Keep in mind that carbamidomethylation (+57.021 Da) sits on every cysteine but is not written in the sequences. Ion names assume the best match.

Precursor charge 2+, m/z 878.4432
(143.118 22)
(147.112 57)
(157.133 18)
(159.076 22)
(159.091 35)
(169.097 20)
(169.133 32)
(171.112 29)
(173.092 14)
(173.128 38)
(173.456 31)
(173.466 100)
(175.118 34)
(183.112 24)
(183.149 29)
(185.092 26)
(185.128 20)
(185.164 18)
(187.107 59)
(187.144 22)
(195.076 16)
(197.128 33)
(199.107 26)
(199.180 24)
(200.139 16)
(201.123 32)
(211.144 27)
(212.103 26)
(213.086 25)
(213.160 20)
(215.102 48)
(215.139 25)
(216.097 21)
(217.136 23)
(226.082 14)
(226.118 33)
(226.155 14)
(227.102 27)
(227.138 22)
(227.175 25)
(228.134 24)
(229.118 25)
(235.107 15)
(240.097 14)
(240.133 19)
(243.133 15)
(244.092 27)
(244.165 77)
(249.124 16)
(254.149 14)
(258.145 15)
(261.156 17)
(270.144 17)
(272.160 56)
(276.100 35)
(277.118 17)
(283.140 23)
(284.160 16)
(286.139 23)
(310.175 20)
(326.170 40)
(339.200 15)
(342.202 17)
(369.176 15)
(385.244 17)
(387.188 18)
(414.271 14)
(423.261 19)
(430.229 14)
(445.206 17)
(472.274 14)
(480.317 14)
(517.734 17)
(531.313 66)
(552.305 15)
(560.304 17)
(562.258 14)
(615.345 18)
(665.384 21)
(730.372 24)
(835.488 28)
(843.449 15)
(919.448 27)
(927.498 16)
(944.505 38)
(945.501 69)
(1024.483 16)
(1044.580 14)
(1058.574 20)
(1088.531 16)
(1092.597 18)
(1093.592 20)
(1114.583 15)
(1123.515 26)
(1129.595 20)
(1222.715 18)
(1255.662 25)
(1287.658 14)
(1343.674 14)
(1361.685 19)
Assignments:
147.112	y1
187.107	a2
215.102	b2
258.145	a3
286.139	b3
310.175	y2
369.176	b4-H2O
387.188	b4
423.261	y3
552.305	y4
665.384	y5
835.488	y7
1092.597	y9
1093.592	y9 13C
1255.662	y10
Rank 1: DVATNYEQGLLELYK - 99%
Elemental formula: C79H122N18O27
Calculated mass: 1754.8727 Da
Cleavages seen: 11 of 14

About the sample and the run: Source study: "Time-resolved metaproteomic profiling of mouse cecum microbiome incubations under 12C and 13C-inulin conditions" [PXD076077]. Cecal microbial cells incubated anaerobically at 37 °C in 10-fold diluted Gifu medium with 4 g/l inulin or U-13C-inulin; proteins trypsin-digested; label-free DDA LC-MS/MS on Orbitrap Fusion. Cleaved with trypsin. Fragmentation was carried out by HCD, with Orbitrap Fusion as the instrument.